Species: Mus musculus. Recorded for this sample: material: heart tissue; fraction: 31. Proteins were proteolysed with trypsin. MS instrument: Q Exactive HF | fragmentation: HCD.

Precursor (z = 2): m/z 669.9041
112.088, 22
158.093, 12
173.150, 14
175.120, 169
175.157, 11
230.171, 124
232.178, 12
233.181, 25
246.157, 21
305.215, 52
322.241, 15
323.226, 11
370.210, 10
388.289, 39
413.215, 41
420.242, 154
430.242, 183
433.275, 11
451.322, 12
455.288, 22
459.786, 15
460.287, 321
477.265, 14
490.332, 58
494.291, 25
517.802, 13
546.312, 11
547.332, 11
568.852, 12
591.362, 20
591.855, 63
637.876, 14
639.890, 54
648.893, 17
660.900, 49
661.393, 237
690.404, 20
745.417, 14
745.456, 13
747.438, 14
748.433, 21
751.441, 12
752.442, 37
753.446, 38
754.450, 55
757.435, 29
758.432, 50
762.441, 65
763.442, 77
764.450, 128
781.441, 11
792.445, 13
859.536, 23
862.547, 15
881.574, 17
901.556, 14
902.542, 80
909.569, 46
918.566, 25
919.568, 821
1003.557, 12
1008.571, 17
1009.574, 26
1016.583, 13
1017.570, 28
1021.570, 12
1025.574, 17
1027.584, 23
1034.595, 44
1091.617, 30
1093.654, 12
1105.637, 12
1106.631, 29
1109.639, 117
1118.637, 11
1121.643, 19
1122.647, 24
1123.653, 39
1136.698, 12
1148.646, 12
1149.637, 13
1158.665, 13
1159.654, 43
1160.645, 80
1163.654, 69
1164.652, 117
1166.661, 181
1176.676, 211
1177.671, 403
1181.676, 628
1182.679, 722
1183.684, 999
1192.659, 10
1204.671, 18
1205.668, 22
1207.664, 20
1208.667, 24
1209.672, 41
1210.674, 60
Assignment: (tmtpro)-DGK(tmtpro)PSAR
Confidence: 0.95
Monoisotopic mass: 1337.7912 Da | Error: +1.8 ppm | Intensity explained: 30% | Bond coverage: 5 of 6 | Source protein: Pyridoxine-5'-phosphate oxidase (Pnpo, Q91XF0) | Residues: 89-95 | Measured neutral mass: 1337.794 Da | Order not shown by the fragments: P4-S5
Fragment assignments: y(6) = 919.568 | y(6)++ = 460.287 | parent-NH3++ = 661.393 | y(4) = 430.242 | y(1) = 175.120 | b(1) = 420.242 | y(6)-NH3 = 902.542 | cleaved tag = 305.215 | parent-H2O++ = 660.900 | b(3) = 909.569 | y(4)-NH3 = 413.215 | R-NH3 immonium = 112.088 | y(2) = 246.157 | a(3) = 881.574 | y(5) = 862.547 | y(6)-H2O = 901.556 | b(2) = 477.265 | b(5) = 1093.654 | y(1)-NH3 = 158.093 | b(5)++ = 547.332